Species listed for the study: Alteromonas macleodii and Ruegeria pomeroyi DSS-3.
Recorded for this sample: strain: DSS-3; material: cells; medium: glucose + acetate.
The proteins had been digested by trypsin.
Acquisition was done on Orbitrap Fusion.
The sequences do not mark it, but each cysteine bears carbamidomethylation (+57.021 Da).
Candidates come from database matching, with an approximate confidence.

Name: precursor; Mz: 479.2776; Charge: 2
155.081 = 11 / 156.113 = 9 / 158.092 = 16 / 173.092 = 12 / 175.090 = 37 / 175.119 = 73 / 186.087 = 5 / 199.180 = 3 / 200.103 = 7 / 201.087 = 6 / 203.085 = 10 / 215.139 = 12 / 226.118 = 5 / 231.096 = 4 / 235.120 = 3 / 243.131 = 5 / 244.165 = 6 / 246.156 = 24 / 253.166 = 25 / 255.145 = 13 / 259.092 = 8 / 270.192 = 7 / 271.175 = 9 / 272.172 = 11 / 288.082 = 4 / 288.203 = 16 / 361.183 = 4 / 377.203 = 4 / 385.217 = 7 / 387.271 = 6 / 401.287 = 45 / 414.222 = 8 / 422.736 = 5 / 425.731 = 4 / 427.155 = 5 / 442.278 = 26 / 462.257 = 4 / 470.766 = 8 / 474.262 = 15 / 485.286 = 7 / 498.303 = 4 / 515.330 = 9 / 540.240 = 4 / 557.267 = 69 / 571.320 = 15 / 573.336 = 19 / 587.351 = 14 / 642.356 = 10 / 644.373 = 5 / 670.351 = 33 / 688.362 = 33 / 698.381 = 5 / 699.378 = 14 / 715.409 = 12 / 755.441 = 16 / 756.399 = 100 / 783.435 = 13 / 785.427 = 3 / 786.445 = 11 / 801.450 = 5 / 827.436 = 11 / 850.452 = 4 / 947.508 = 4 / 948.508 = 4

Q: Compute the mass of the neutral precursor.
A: 956.541 Da, which is the difference m/z − 1.00728 multiplied by 2.

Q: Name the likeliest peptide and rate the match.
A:
- LRDGDLLR: 0.99

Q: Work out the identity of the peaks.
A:
ion	m/z
y1-NH3	158.092
y1	175.119
b2-NH3	253.166
b2	270.192
y2-NH3	271.175
internal-DGD	288.082
y2	288.203
b3	385.217
y3	401.287
y7-NH3^2	414.222
y7^2	422.736
precursor-NH3^2	470.766
y4-H2O	498.303
b5-NH3	540.240
b5	557.267
y5	573.336
b6	670.351
y6	688.362
a7	755.441
b7	783.435
y7-NH3	827.436
Probable second peptide in the scan: AMGGAEGLPR, charge 2, m/z 479.74; its peaks: b2 203.085, y2 272.172, y4 442.278, y5 571.320, y6 642.356, y7 699.378, y8 756.399